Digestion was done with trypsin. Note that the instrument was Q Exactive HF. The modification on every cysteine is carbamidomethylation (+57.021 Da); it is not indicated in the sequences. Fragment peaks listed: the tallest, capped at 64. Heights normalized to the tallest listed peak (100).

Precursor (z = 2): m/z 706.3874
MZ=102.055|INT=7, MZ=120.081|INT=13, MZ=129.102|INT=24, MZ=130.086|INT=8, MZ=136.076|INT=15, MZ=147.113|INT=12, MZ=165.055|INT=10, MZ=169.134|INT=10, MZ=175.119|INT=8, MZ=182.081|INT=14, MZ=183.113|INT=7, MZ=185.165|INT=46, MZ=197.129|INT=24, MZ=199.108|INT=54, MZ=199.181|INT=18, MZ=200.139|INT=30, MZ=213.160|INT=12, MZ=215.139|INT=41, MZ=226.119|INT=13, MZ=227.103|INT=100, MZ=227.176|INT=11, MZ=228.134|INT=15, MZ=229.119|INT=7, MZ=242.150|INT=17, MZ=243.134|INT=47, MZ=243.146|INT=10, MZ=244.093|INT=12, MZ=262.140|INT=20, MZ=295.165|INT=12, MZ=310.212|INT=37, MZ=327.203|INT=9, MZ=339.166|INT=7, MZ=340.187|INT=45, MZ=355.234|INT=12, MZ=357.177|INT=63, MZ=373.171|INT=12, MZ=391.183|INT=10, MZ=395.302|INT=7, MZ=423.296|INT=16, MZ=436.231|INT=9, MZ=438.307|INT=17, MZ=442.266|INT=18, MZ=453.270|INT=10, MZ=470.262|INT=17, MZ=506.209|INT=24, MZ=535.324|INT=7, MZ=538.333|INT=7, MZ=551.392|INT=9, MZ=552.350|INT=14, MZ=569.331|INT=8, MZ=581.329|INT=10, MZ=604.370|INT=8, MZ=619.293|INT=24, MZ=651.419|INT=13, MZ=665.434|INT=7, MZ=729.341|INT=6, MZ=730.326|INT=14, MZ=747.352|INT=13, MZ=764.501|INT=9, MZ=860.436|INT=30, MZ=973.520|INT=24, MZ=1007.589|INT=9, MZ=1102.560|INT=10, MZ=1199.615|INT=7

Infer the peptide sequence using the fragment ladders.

The precursor's neutral mass is 1410.760 Da, given m/z 706.3874 and charge 2+.

y series, read from the C-terminus, starting from water plus a proton (19.018):
y1 147.113: +128.095 = K
y2 262.140: +115.027 = D
y3 391.183: +129.043 = E
y4 506.209: +115.026 = D
y5 619.293: +113.084 = L/I
y6 747.352: +128.059 = Q
y7 860.436: +113.084 = L/I
y8 973.520: +113.084 = L/I
y9 1102.560: +129.040 = E
y10 1199.615: +97.055 = P
From: last y ion; to: whole peptide (MH+); difference: 212.15 = a gap that fits L/I + V (order open)

b ions in order from the N-terminus, measured from a proton (1.007):
b2 213.160: +212.153 = a gap that fits L/I + V (order open)
b3 310.212: +97.052 = P

Sequence with mass gaps: (212.153 Da)PELLQLDEDK. Read L as L or I.

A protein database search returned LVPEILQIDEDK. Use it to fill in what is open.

212.153 = LV (calculated 212.152)
Peptide mass: 1410.761 Da (calculated).

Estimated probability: 99%
Identified fragments:
147.113,y1 +K
262.140,y2 +D
391.183,y3 +E
506.209,y4 +D
619.293,y5 +I
747.352,y6 +Q
860.436,y7 +L
973.520,y8 +I
1102.560,y9 +E
1199.615,y10 +P
213.160,b2 +LV
310.212,b3 +P
129.102,y1-H2O
130.086,y1-NH3
373.171,y3-H2O
729.341,y6-H2O
730.326,y6-NH3
185.165,a2
340.187,int(PEI)
355.234,int(ILQ)
357.177,int(QID)
453.270,int(PEIL)
470.262,int(LQID)
581.329,int(PEILQ)
102.055,imm. E